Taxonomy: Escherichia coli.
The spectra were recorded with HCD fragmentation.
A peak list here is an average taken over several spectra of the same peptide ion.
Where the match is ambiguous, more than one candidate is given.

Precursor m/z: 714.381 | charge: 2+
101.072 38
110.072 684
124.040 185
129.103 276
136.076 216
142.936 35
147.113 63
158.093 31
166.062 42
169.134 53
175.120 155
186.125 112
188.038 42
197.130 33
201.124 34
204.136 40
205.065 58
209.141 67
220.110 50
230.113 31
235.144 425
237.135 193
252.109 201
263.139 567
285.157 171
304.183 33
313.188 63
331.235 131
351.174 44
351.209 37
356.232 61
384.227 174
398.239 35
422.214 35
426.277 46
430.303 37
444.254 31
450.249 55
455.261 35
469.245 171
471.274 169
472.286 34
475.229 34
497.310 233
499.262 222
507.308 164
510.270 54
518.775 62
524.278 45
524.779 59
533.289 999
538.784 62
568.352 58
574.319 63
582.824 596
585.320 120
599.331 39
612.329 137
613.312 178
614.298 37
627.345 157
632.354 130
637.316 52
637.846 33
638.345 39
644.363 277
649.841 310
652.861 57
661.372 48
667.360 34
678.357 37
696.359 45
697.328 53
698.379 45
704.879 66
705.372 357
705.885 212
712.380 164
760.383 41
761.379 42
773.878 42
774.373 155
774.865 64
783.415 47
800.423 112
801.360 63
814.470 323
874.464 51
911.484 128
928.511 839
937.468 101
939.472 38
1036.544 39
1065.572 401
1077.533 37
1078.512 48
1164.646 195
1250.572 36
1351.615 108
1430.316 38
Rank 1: YVVHN[Deamidated]VAHRFGK, 0.99
Calculated mass: 1426.7470 Da
Explained intensity: 34%
Protein match: Glutamine synthetase (glnA, P0A9C5)
Location: 241-252
Taxon: Escherichia coli
Peak identities: 147.113 y1 +K, 204.136 y2 +G, 351.209 y3 +F, 507.308 y4 +R, 644.363 y5 +H, 814.470 y7 +VA, 263.139 b2 +YV, 499.262 b4 +VH, 614.298 b5 +N[Deamidated], 1077.533 b9, 129.103 y1-H2O, 186.125 y2-H2O, 627.345 y5-NH3, 698.379 y6-NH3, 696.359 b6-NH3, 235.144 a2, 471.274 a4, 705.372 p-H2O++, 705.885 p-NH3++, 110.072 immonium H, 136.076 immonium Y